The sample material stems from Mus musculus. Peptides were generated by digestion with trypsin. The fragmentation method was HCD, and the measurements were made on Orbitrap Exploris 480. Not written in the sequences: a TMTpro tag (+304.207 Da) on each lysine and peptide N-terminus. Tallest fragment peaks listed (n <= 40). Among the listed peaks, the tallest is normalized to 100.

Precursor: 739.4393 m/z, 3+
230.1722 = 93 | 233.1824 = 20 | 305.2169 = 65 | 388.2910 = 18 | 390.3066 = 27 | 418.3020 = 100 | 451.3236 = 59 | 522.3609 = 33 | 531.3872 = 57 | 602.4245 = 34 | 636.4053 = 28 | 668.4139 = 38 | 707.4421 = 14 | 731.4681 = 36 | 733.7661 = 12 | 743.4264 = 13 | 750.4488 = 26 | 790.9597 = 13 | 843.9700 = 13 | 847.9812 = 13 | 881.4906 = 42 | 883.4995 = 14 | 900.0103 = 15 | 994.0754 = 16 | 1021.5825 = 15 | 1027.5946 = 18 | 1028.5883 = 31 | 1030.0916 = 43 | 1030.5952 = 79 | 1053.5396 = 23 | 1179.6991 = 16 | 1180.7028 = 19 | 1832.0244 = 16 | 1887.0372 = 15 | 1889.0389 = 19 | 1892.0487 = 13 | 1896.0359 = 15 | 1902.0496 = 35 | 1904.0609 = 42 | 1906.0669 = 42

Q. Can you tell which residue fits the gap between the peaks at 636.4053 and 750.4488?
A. The gap is 114.0435, which matches asparagine (N), residue mass 114.0429.

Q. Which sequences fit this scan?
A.
* LLAEKGDMNNAK | 0.99

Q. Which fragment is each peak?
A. 418.3020 is b(1) | 305.2169 is whole tag | 451.3236 is y(1) | 531.3872 is b(2) | 881.4906 is y(5) | 668.4139 is b(7)(2+) | 731.4681 is b(4) | 602.4245 is b(3) | 522.3609 is y(2) | 636.4053 is y(3) | 390.3066 is a(1) | 750.4488 is y(4) | 1053.5396 is y(7) | 900.0103 is y(11)(2+) | 883.4995 is b(11)(2+) | 790.9597 is b(9)(2+) | 847.9812 is b(10)(2+) | 743.4264 is y(8)(2+) | 733.7661 is p-17(3+)

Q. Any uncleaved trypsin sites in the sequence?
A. Yes, 1; the enzyme did not cut after K5.